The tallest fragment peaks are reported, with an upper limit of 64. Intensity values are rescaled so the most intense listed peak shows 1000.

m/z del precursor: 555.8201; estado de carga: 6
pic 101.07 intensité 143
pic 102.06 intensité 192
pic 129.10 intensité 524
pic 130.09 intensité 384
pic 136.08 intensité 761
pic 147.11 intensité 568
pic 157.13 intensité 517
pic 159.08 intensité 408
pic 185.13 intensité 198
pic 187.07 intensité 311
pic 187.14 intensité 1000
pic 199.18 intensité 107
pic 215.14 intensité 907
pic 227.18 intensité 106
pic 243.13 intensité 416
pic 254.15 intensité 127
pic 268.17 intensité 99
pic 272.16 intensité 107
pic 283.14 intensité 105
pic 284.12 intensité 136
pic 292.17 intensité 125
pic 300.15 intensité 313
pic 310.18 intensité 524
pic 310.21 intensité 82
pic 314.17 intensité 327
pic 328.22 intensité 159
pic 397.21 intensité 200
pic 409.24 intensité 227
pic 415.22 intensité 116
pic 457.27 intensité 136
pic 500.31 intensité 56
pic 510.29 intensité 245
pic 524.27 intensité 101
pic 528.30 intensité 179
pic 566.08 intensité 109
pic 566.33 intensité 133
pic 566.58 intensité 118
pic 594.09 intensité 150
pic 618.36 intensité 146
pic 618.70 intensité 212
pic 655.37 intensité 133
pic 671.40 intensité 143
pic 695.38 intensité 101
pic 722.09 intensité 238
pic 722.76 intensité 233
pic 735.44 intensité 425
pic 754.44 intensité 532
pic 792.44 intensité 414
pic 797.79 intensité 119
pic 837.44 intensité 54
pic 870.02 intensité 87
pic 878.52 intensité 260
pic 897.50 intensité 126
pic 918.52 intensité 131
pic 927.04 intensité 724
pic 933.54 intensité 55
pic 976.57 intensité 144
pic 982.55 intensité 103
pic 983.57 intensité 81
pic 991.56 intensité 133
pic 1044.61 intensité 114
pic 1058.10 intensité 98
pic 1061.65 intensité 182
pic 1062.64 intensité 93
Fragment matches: 147.11 [y(1) +K], 310.18 [y(2) +Y], 409.24 [y(3) +V], 524.27 [y(4) +D], 566.33 [y(9)(2+)], 671.40 [y(11)(2+) +PL], 735.44 [y(12)(2+) +K], 722.09 [y(18)(3+)], 754.44 [y(19)(3+) +P], 215.14 [b(2) +TL], 328.22 [b(3) +L], 457.27 [b(4) +E], 528.30 [b(5) +A], 129.10 [y(1)-H2O], 130.09 [y(1)-NH3], 292.17 [y(2)-H2O], 310.21 [b(3)-H2O], 510.29 [b(5)-H2O], 187.14 [a(2)], 500.31 [a(5)], 157.13 [int AI-CO], 159.08 [int DA-CO], 185.13 [int AI], 187.07 [int DA], 199.18 [int LL-CO], 227.18 [int LL], 243.13 [int LE], 300.15 [int AID], 314.17 [int LEA], 695.38 [int PKRPTD], 101.07 [Q immonium], 102.06 [E immonium], 136.08 [Y immonium]
Match: TLLEAIDAIEPPKRPTDKPLRLPLQDVYK (90%)
Mods: none; Precursor mass error: +0.3 ppm; Explained intensity: 68%; Cleavages seen: 13 of 28; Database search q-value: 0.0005

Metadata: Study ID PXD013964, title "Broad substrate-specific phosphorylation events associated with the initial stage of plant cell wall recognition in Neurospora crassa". The sample originates from Neurospora crassa. Sample details: strain: FGSC 2489; genotype: wild type; medium: Vogel's salts, pre-grown on 2% sucrose; treatment: D-galacturonic acid + L-rhamnose; dose: 1 mM each; time: 2 minute. Protease for the digest: trypsin. The mass spectrometer used for acquisition was Q Exactive.